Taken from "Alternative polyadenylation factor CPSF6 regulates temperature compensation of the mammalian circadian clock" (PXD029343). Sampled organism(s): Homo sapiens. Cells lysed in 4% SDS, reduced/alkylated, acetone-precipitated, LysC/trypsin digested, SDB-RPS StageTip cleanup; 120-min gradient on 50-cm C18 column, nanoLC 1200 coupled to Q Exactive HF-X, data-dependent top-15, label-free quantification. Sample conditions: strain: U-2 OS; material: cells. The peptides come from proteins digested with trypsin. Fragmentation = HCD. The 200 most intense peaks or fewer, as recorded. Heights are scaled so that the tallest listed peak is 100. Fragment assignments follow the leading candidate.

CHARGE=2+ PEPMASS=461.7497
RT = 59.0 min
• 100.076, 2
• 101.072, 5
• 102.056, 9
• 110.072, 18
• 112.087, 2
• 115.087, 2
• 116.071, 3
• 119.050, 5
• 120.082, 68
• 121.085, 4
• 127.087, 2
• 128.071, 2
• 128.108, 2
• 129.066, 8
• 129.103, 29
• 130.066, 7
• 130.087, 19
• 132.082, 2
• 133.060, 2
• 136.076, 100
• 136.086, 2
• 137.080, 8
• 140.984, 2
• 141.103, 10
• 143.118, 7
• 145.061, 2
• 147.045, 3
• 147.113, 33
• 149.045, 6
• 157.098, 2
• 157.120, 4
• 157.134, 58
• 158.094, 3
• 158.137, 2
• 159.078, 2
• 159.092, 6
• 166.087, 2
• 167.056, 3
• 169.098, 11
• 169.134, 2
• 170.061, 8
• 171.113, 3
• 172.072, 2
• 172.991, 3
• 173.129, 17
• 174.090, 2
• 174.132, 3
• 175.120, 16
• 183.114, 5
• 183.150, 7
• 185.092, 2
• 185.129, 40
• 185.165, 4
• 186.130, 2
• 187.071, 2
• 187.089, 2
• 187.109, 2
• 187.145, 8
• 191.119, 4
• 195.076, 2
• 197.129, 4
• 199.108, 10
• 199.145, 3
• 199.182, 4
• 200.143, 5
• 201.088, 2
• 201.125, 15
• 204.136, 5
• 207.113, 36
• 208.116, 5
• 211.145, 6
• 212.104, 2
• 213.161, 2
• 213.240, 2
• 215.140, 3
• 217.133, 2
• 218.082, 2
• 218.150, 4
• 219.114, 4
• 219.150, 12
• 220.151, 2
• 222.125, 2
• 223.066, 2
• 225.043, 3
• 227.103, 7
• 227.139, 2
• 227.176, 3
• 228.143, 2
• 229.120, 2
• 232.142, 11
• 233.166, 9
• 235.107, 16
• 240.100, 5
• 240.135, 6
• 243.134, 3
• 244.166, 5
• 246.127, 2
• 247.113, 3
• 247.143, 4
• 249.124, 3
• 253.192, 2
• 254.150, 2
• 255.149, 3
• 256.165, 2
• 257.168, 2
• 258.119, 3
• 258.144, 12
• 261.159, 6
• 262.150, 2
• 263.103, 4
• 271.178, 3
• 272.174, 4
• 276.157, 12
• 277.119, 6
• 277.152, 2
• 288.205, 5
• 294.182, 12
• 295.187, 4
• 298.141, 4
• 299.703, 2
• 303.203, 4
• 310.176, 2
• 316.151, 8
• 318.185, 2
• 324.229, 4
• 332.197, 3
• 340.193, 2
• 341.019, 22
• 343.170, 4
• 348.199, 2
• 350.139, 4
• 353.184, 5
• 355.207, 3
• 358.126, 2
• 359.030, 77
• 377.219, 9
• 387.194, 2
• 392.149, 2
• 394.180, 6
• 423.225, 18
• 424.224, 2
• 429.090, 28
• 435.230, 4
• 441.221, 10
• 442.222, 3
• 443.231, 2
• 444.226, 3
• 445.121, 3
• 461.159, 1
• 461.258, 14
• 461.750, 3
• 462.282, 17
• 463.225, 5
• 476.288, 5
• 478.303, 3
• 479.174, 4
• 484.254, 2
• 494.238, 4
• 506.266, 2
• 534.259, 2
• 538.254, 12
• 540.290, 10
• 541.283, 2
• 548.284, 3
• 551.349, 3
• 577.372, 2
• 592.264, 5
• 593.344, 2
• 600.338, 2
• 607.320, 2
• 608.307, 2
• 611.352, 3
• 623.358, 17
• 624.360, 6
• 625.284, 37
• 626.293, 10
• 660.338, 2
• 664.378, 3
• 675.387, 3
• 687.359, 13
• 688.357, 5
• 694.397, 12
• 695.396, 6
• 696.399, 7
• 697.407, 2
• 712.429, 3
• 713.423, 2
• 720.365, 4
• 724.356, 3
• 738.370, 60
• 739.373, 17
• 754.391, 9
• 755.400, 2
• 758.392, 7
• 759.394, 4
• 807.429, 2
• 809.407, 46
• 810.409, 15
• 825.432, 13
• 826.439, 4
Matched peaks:
102.056 imm E
120.082 imm F
121.085 imm F+i
129.103 y1-H2O
130.087 y1-NH3
147.113 y1
157.134 a2
158.137 a2+i
185.129 b2
258.144 y2-H2O
276.157 y2
298.141 internal LSD-H2O
316.151 internal LSD
350.139 internal SDF
392.149 internal DFE
423.225 y3
461.750 precursor(2+)
538.254 y4
625.284 y5
626.293 y5+i
720.365 y6-H2O
738.370 y6
739.373 y6+i
809.407 y7
810.409 y7+i
Proposed sequence: LALSDFEK [very high]
Chemical formula: C42H67N9O14
Precursor error: +4.4 ppm
Intensity explained: 34%
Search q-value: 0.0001
Source protein: Kinetochore-associated protein 1 (KNTC1, P50748)
Residues the ladder does not order: none